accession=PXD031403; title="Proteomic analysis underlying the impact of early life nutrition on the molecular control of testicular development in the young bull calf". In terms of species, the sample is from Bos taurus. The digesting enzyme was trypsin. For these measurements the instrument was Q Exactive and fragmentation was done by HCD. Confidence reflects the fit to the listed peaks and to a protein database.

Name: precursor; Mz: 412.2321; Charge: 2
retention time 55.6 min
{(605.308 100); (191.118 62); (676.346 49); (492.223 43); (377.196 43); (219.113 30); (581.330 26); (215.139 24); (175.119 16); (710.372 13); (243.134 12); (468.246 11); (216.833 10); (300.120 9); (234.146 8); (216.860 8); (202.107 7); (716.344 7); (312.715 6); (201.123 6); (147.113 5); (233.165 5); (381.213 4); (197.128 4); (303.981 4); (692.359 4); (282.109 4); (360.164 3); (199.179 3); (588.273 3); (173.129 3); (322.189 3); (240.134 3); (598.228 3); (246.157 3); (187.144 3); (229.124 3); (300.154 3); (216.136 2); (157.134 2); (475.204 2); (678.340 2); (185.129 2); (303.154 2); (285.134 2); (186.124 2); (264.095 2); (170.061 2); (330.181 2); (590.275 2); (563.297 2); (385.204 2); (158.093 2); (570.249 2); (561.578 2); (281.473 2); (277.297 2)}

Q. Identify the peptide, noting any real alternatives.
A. {"LELSFSK": "firm"}

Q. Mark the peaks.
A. 147.11 [y1] | 215.14 [a2] | 216.14 [y2-18] | 234.15 [y2] | 243.13 [b2] | 381.21 [y3] | 468.25 [y4] | 581.33 [y5] | 692.36 [y6-18] | 710.37 [y6]

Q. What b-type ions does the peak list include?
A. b2.

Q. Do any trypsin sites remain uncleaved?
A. No missed cleavages.

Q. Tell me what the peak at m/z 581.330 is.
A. The identity of the m/z 581.330 peak is y5: the last 5 residues (LSFSK), charge 1+.